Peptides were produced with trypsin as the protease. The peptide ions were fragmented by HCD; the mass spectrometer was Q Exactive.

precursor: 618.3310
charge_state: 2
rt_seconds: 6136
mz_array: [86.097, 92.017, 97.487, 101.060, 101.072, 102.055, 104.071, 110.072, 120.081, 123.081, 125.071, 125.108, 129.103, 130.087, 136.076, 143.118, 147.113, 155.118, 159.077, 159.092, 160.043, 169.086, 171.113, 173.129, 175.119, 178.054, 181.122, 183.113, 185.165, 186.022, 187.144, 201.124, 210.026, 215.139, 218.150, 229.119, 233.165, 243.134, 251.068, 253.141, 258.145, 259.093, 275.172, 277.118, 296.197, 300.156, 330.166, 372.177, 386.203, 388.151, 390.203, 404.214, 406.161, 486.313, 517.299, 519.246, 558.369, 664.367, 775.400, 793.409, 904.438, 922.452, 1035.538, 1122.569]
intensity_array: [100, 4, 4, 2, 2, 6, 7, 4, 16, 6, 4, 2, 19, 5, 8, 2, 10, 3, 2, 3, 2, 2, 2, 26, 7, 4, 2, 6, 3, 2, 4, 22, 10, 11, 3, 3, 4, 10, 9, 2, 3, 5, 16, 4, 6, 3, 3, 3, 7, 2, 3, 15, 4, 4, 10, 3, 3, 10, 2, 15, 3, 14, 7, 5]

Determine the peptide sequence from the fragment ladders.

Precursor m/z 618.3310, charge 2+, neutral mass 1234.647 Da.

y ions in order from the C-terminus, measured from water plus a proton (19.018):
y1 147.113: +128.095 = K
y2 218.150: +71.037 = A
y3 275.172: +57.022 = G
y4 404.214: +129.042 = E
y5 517.299: +113.085 = L/I
y6 664.367: +147.068 = F
y7 793.409: +129.042 = E
y8 922.452: +129.043 = E
y9 1035.538: +113.086 = L/I
y10 1122.569: +87.031 = S
End of the y ladder to MH+: 113.09 = L/I

The peptide that matches is LSLEEFIEGAK, with a calculated mass of 1234.645 Da. The masses do not tell L from I, so that choice is not read from the ladders.

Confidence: very high, 99%
Marked peaks:
86.097 imm(L/I)
102.055 imm(E)
120.081 imm(F)
129.103 y1-H2O
130.087 y1-NH3
147.113 y1
173.129 a2
183.113 b2-H2O
201.124 b2
215.139 int(LE-CO)
218.150 y2
243.134 int(LE)
258.145 y3-NH3
259.093 int(EE)
275.172 y3
277.118 int(EF)
296.197 b3-H2O
300.156 int(IEG)
330.166 int(SLE)
372.177 int(LEE)
386.203 y4-H2O
388.151 int(EEF-H2O)
390.203 int(EFI)
404.214 y4
406.161 int(EEF)
517.299 y5
519.246 int(LEEF)
664.367 y6
775.400 y7-H2O
793.409 y7
904.438 y8-H2O
922.452 y8
1035.538 y9
1122.569 y10